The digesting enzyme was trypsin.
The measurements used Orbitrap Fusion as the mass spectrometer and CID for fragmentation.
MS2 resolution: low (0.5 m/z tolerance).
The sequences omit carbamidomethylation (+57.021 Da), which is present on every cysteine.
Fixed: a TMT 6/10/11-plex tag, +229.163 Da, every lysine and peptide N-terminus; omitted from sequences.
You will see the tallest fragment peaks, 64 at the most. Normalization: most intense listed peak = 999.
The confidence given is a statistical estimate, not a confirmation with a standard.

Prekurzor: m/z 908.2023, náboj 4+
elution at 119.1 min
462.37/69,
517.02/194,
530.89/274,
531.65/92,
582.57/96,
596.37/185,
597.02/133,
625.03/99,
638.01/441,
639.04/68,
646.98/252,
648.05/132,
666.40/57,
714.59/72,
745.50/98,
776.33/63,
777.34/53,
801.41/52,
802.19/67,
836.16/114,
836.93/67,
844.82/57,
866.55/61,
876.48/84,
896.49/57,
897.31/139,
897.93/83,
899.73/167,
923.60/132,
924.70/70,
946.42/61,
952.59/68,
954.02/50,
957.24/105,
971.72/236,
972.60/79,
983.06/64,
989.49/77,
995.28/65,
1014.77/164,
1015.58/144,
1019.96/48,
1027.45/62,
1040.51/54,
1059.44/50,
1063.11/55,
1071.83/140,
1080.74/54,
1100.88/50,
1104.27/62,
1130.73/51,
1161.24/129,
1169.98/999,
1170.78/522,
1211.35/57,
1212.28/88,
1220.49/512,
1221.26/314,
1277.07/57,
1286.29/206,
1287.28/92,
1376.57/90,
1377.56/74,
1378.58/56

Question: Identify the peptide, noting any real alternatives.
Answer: {"VSIHSLGHMTPVLSPQNLLSCDTHQQQGCR": "99%"}

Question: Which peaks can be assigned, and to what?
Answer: 1169.98 y(20)++; 1220.49 y(21)++; 530.89 b(8)++; 646.98 b(10)++; 971.72 y(16)++; 596.37 b(9)++ or b(15)+++; 1071.83 y(18)++; 923.60 b(7)+; 1376.57 y(11)+; 1377.56 y(11)+ isotope; 924.70 b(7)+ isotope; 462.37 b(7)++; 776.33 y(6)+; 866.55 b(6)+; 666.40 b(4)+; 896.49 y(7)-NH3+

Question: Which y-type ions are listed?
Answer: y6, y11, y16, y18, y20 and y21.

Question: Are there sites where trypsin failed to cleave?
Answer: Missed cleavages: none.

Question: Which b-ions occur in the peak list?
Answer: b4, b6, b7, b8 and b10.

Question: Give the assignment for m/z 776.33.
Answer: The peak at m/z 776.33 comes from y(6)+, that is, the last 6 residues (QQQGCR), charge 1+.